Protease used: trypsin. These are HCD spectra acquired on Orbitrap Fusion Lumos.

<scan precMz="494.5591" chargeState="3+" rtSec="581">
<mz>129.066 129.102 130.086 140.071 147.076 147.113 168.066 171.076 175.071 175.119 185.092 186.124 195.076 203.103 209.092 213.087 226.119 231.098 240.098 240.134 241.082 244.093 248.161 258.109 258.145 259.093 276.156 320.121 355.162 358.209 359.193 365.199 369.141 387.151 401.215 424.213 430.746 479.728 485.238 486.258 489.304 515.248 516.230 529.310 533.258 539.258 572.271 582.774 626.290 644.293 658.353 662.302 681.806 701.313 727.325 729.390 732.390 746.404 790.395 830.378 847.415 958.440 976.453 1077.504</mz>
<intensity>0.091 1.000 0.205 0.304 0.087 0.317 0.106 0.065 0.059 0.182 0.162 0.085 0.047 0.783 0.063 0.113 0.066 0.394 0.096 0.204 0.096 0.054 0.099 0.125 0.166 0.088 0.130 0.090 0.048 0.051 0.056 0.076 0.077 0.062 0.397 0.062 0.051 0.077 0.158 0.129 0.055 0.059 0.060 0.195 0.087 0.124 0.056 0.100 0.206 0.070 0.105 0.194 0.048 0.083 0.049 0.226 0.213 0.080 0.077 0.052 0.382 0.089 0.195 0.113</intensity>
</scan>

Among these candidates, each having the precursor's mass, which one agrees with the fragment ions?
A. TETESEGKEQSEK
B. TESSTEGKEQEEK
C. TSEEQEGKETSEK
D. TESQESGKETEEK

B, which is TESSTEGKEQEEK.

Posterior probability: 99%
Ion assignments: 129.10 y1-H2O, 130.09 y1-NH3, 147.08 int(SS-CO), 147.11 y1, 175.07 int(SS), 186.12 int(GK), 203.10 y3 2+, 213.09 b2-H2O, 231.10 b2, 240.10 int(EQ-H2O), 258.11 int(EQ), 258.15 y2-H2O, 276.16 y2, 387.15 b4-H2O, 424.21 y7 2+, 479.73 y8-H2O 2+, 515.25 y4-H2O, 516.23 y4-NH3, 533.26 y4, 539.26 y9 2+, 582.77 y10 2+, 626.29 y11 2+, 644.29 y5-H2O, 662.30 y5, 681.81 y12-H2O 2+, 790.40 y6, 847.42 y7, 958.44 y8-H2O, 976.45 y8, 1077.50 y9
Further peaks fit a co-eluting peptide: EEAEKPER [z=2] - 175.12 y1, 259.09 b2, 401.22 y3, 529.31 y4, 658.35 y5, 729.39 y6